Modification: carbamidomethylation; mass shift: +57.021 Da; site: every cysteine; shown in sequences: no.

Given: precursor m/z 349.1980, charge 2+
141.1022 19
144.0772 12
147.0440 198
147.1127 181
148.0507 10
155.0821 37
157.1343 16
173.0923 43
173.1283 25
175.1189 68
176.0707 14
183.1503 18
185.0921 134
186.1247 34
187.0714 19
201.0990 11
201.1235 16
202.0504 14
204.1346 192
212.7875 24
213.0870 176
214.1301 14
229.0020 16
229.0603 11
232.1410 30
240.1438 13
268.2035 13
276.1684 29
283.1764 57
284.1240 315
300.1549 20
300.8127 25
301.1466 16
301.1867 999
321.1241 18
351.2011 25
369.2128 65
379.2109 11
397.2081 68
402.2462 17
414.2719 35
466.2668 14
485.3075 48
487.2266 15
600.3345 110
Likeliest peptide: DPAIPGK [tentative, 50%]; DPAPIGK [speculative, 15%]; none of these [speculative, 35%]
The order of two neighbouring residues is in doubt.
Precursor neutral mass: 696.381 Da
Fragment assignments, taking the likeliest candidate: 147.11 y1+ +K, 204.13 y2+ +G, 301.19 y3+ +P, 414.27 y4+ +I, 485.31 y5+ +A, 213.09 b2+ +DP, 284.12 b3+ +A, 397.21 b4+ +I, 186.12 y2-H2O+, 283.18 y3-H2O+, 185.09 a2+, 369.21 a4+, 155.08 int. PG

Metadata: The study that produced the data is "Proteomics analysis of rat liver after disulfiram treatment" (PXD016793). organism=Rattus norvegicus. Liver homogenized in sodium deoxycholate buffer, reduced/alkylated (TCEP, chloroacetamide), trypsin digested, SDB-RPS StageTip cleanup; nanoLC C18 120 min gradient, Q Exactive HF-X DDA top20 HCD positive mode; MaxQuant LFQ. Sample details: strain: Sprague-Dawley; material: liver; treatment: none (standard diet alone); dose: 0 mg/kg body weight; medium: standard diet; time: 12 weeks. Proteolysis was carried out with trypsin. The method of fragmentation was HCD.